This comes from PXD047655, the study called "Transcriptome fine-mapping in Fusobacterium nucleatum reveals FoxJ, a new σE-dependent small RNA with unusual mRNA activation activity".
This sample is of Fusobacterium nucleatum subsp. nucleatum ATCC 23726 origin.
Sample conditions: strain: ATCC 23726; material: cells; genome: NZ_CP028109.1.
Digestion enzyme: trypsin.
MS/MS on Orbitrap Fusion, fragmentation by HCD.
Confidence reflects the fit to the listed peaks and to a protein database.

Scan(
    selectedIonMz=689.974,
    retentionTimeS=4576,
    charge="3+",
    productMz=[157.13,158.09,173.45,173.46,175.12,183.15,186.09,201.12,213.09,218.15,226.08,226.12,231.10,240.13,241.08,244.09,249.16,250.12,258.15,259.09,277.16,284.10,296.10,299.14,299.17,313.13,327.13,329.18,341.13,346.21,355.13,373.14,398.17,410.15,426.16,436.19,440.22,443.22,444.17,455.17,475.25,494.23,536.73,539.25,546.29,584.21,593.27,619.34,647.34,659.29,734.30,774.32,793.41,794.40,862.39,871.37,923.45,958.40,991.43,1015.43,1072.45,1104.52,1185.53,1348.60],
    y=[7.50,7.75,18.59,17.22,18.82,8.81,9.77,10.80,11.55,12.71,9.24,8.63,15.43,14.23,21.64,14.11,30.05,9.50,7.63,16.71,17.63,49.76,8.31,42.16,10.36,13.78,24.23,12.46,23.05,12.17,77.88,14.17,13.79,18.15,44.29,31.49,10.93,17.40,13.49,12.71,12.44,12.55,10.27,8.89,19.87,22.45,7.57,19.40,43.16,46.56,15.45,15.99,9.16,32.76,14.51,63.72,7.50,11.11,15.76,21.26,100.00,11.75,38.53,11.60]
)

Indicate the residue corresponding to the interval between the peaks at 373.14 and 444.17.
Peak-to-peak difference 71.03; matches alanine (A), residue mass 71.04.

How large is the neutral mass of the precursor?
It is 2066.900 Da, since (m/z − 1.00728) × 3 gives that value.

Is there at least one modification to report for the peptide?
None.

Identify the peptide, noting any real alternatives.
EENAIYYLGGSPDSEHMR
Confidence: very high, 99%

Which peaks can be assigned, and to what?
158.09	y1-NH3
175.12	y1
186.09	NA internal
213.09	PD internal
226.08	EN-H2O internal
231.10	a2
241.08	b2-H2O
244.09	EN internal
249.16	IY-CO internal
259.09	b2
277.16	IY internal
299.14	YY-CO internal
299.17	NAI internal
327.13	YY internal
355.13	b3-H2O
373.14	b3
426.16	b4-H2O
436.19	y7(2+)
440.22	IYY internal
443.22	y3
444.17	b4
536.73	y10(2+)
539.25	b5-H2O
593.27	y11(2+)
659.29	y5
774.32	y6
871.37	y7
958.40	y8
1015.43	y9
1072.45	y10
1185.53	y11
1348.60	y12

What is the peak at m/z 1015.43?
The annotation at m/z 1015.43 is y9, which stands for the last 9 residues (GSPDSEHMR), charge 1+.

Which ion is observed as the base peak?
The ion y10 accounts for m/z 1072.45: the last 10 residues (GGSPDSEHMR), charge 1+.

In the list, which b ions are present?
b2, b3 and b4.

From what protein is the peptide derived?
Cyclically-permuted mutarotase family protein (HMPREF0397_0509, D5RBC4), residues 120 to 137.